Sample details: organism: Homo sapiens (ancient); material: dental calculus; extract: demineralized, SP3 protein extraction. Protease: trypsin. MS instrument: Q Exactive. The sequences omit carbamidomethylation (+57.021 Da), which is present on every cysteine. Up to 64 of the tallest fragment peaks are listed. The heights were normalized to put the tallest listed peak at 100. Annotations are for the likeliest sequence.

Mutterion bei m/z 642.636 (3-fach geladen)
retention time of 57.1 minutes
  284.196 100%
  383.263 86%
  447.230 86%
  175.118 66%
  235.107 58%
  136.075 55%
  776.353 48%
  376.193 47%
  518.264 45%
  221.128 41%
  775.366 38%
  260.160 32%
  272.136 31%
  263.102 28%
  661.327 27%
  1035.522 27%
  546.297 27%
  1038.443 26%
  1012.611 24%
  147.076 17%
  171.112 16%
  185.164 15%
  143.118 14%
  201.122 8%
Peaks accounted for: 175.118 [y1 +R], 376.193 [y4 +GSG], 447.230 [y5 +A], 546.297 [y6 +V], 661.327 [y7 +D], 776.353 [y8 +D], 1038.443 [y10 +DF], 518.264 [b4], 775.366 [b6 +EQ], 143.118 [int(VA-CO)], 171.112 [int(VA)], 235.107 [int(DF-CO)], 263.102 [int(DF)]
Proposed sequence: M[+15.9949]KELEQIDFDDVAGSGR
Estimated probability: 99%
Modified residues: oxidation on M1 | Theoretical neutral mass: 1924.8837 Da | Share of listed intensity explained: 55% | Bonds covered: 9 of 16 | Neutral mass: 1924.886 Da